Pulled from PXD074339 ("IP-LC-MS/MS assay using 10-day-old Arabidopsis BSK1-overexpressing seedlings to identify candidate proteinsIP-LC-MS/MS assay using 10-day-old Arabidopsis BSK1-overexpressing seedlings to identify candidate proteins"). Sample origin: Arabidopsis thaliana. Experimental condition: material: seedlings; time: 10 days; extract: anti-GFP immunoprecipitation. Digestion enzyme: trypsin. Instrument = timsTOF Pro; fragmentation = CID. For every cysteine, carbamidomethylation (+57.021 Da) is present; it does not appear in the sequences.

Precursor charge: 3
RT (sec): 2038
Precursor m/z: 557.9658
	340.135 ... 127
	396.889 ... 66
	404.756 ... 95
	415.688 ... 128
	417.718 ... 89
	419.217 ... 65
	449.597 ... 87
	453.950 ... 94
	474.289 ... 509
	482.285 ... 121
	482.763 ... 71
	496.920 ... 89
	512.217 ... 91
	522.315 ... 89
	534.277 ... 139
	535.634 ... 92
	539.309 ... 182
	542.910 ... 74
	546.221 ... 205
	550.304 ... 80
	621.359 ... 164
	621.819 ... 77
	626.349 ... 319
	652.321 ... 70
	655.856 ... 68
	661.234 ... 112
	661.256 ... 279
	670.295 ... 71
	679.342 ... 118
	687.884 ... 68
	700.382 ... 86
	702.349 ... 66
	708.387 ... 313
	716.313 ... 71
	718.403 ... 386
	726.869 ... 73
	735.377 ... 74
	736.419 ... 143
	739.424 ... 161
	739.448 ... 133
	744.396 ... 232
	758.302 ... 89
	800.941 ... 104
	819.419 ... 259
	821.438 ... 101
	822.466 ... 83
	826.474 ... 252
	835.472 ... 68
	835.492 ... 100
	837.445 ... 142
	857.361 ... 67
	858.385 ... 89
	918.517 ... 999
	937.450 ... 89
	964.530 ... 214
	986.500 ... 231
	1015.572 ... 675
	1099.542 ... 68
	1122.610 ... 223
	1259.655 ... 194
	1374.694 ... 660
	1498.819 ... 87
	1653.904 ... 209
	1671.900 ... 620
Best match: ALIDHSVVESFGGKGR
Chance of being right: 99%
Elemental formula: C73H118N22O23 | Theoretical neutral mass: 1670.8740 Da | Bonds covered: 10 of 15 | Precursor neutral mass: 1670.876 Da | Stretches of unproven order: S6-V7, G12-R16
Explained peaks:
419.217: y8++
474.289: y5+
482.763: b9++
550.304: b5+
621.359: y6+
621.819: y12-NH3++
679.342: y13-NH3++
708.387: y7+
718.403: b7-H2O+
735.377: y14-H2O++
736.419: b7+
744.396: y14++
800.941: y15++
819.419: y8-H2O+
835.472: b8+
837.445: y8+
964.530: b9+
1122.610: y11+
1259.655: y12+
1374.694: y13+
1671.900: precursor+